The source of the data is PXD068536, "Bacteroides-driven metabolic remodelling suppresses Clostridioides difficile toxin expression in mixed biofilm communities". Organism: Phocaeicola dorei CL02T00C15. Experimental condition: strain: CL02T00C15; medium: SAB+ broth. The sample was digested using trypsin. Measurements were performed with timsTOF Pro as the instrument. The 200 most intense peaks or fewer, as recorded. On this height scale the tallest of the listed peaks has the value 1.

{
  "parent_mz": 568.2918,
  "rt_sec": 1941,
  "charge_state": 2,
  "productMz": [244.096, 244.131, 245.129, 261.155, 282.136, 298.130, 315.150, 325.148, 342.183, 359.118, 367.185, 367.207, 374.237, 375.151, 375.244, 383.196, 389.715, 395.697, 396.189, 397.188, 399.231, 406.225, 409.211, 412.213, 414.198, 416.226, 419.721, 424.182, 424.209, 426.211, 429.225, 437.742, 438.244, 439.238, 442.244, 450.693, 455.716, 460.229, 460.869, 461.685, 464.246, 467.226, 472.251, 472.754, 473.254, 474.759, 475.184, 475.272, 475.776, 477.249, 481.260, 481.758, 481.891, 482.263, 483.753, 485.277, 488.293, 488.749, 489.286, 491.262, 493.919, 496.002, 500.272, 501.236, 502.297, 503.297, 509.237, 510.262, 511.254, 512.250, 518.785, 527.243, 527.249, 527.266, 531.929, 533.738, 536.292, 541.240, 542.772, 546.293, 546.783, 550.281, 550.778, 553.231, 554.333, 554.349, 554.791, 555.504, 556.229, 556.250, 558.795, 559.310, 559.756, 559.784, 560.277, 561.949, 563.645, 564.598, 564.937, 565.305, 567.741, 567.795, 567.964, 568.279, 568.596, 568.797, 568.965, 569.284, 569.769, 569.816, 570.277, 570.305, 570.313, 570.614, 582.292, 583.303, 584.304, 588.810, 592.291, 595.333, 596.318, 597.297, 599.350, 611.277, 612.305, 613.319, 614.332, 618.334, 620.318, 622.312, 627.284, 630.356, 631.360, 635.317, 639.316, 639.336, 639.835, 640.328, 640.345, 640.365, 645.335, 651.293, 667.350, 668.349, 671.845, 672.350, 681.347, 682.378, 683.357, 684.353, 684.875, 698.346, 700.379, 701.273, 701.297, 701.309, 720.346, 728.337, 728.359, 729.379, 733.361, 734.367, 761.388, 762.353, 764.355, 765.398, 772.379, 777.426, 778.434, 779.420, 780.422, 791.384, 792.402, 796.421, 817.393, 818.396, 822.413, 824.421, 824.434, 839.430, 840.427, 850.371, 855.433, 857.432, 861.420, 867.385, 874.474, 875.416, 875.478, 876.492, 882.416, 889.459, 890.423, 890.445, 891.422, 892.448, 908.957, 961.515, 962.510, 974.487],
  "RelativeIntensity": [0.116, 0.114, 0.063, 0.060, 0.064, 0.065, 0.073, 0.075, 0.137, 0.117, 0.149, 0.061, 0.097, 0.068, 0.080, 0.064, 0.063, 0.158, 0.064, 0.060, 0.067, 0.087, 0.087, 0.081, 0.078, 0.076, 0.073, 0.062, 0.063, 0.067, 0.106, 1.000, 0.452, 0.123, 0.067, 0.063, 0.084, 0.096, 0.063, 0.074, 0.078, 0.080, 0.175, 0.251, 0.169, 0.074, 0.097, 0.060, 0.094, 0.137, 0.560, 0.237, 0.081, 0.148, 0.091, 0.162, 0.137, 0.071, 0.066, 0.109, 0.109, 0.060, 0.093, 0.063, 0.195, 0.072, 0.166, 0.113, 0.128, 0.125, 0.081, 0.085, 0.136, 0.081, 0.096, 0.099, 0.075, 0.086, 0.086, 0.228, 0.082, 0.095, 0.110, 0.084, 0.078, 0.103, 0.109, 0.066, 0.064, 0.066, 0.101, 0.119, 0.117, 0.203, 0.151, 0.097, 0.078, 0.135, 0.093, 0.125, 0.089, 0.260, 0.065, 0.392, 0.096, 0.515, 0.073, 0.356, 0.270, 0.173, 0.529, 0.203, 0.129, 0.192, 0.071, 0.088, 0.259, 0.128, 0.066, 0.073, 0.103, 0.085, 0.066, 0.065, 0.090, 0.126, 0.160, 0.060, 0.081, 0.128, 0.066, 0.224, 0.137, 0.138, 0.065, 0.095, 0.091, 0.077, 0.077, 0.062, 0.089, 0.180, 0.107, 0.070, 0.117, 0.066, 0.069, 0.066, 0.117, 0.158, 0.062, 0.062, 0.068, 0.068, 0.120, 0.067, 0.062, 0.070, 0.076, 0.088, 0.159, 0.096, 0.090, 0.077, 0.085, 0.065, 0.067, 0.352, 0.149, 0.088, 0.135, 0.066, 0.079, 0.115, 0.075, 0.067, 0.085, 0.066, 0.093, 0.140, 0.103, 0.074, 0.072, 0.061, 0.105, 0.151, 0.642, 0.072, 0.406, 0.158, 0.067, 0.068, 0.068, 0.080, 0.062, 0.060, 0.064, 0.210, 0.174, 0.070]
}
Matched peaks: 261.16: y2; 374.24: y3; 502.30: y4; 630.36: y5; 777.43: y6; 874.47: y7; 437.74: y7 2+; 961.52: y8; 481.26: y8 2+; 762.35: b7; 875.42: b8; 244.13: y2-NH3; 485.28: y4-NH3; 613.32: y5-NH3; 429.23: y7-NH3 2+; 472.25: y8-H2O 2+; 472.75: y8-NH3 2+; 244.10: b3-H2O; 559.78: precursor-NH3 2+; 614.33: internal PFQQL; 438.24: y7 2+ iso1; 473.25: y8-NH3 2+ iso1; 481.76: y8 2+ iso1; 482.26: y8 2+ iso2; 503.30: y4 iso1; 631.36: y5 iso1; 778.43: y6 iso1; 875.48: y7 iso1; 962.51: y8 iso1
Putative IDs:
1. SSSPFQQLNK (confidence 0.99)
Modifications: none
Backbone bonds with an ion: 7 of 9
Order taken from the database: N9-K10